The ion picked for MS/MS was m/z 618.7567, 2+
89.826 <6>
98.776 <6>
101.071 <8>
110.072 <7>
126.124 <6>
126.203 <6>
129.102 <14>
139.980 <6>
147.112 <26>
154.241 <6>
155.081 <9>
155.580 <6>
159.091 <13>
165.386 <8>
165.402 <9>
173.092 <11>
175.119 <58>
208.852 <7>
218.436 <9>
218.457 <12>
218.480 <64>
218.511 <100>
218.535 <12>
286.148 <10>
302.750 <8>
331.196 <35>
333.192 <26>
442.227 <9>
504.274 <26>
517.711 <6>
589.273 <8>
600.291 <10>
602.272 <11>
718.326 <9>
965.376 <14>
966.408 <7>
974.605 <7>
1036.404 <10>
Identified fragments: 147.112 is y1 +K; 331.196 is y3 +PS; 589.273 is y5 +EE; 718.326 is y6 +E; 965.376 is y8 +SC[Carbamidomethyl]; 1036.404 is y9 +A; 129.102 is y1-H2O; 442.227 is y4-H2O; 173.092 is a2
Best hit: EAASC[Carbamidomethyl]EEEPSK (prob. 0.99)
Modifications: carbamidomethylation on C5 | Molecular formula: C48H77N13O23S | Theoretical neutral mass: 1235.4976 Da | Intensity explained: 23% | Bonds covered: 6 of 10 | Neutral mass: 1235.499 Da | Order not shown by the fragments: E1-A2, S4-C5, P9-S10

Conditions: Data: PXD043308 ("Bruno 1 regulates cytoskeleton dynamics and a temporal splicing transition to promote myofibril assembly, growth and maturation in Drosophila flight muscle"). Source species: Drosophila melanogaster. Experimental condition: material: flight muscle. Protein digestion was performed with trypsin. The fragmentation method was HCD, and the measurements were made on Q Exactive HF.